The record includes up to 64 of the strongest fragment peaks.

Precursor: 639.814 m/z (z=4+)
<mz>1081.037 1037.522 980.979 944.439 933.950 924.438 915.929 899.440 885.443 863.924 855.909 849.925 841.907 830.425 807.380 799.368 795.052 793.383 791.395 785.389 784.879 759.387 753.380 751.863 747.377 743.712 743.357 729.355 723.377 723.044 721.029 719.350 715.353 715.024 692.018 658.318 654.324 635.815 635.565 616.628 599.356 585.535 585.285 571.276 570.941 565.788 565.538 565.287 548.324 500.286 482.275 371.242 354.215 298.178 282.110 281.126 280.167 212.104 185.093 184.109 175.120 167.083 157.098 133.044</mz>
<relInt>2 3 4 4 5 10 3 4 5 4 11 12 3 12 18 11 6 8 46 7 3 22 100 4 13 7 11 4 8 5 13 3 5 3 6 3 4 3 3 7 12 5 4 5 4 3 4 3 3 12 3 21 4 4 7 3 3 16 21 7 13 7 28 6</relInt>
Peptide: unidentified

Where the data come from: The proteins were cleaved with trypsin. The peptide ions were fragmented by HCD; the mass spectrometer was Orbitrap Exploris 480.